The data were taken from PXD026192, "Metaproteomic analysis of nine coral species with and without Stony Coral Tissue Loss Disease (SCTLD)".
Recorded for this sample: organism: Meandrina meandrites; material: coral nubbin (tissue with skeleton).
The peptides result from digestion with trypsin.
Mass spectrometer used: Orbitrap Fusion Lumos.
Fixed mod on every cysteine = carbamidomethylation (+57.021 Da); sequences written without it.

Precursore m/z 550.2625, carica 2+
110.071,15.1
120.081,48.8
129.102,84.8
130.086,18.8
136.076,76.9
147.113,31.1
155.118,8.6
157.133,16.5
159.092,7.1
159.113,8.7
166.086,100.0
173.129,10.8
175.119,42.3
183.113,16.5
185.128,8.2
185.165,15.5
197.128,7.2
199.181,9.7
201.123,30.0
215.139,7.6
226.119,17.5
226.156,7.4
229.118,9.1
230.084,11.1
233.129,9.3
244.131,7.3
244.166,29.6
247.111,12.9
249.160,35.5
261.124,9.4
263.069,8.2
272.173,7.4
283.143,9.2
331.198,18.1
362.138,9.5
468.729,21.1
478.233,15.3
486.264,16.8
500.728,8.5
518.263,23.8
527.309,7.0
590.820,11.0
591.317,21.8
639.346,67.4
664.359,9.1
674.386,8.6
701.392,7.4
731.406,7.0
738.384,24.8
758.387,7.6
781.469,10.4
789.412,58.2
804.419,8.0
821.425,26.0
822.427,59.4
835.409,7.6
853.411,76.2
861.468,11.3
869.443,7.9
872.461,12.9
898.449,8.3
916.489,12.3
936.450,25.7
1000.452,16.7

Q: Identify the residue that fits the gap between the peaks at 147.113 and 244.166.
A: The distance between the peaks is 97.053, which fits the residue mass of proline (P), 97.053.

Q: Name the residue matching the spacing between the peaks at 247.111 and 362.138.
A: They sit 115.027 apart, and that matches aspartate (D) (residue mass 115.027).

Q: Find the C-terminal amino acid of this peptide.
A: It is lysine (K).

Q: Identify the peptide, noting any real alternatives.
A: VM[Oxidation]DFLM[Oxidation]SPK
Confidence in the match: near certain, 99%

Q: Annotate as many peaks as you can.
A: y1-H2O at 129.102; y7 at 853.411; y7-CH4SO at 789.412; immonium F at 120.081; y1 at 147.113; y2 at 244.166; y8-CH4SO at 936.450; y6 at 738.384; precursor-CH4SO²⁺ at 518.263; y5 at 591.317; y8-CH4SO²⁺ at 468.729; y1-NH3 at 130.086; y3 at 331.198; y8 at 1000.452; b2-CH4SO at 183.113; y4 at 478.233; b2 at 247.111; b3 at 362.138; y6-CH4SO at 674.386; y8²⁺ at 500.728; y7-H2O at 835.409; y2-H2O at 226.156

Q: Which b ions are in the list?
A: b2 and b3.

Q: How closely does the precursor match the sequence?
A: The theoretical m/z is 550.2618, which gives an error of +1.4 ppm.

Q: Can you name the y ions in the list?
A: y1, y2, y3, y4, y5, y6, y7 and y8.

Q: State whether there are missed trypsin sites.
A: Zero missed sites.